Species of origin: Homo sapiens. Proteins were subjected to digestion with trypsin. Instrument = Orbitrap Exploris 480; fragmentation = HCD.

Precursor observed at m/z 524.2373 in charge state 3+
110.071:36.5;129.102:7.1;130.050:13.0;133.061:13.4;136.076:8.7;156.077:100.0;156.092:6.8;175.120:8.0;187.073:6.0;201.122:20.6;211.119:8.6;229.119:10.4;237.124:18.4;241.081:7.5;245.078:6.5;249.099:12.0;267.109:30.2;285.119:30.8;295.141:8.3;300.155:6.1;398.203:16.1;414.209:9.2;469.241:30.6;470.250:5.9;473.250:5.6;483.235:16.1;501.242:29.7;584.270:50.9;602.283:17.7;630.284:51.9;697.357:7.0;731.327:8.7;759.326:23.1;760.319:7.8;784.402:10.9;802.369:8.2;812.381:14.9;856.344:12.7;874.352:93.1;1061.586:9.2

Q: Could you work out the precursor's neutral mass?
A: Computed: 1569.690 Da. Method: (m/z − 1.00728) × 3.

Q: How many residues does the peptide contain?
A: The peptide is 14 residues long.

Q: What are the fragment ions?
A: 110.071 is immonium H, 156.077 is y1, 187.073 is EG internal, 201.122 is DL-CO internal, 211.119 is b2-NH3, 229.119 is DL internal, 245.078 is ED internal, 267.109 is y2-H2O, 285.119 is y2, 300.155 is LDA internal, 398.203 is y3, 414.209 is b4, 469.241 is y4, 473.250 is a5, 483.235 is b5-H2O, 501.242 is b5, 584.270 is y5, 630.284 is b6, 697.357 is y6, 731.327 is a7, 759.326 is b7, 812.381 is y7, 856.344 is b8-H2O, 874.352 is b8

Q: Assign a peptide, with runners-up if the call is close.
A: AREGSEEDLDALEH
P(correct): 0.99

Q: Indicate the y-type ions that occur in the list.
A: y1, y2, y3, y4, y5, y6 and y7.

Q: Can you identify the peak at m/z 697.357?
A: What appears at m/z 697.357 is y6, namely the last 6 residues (LDALEH), charge 1+.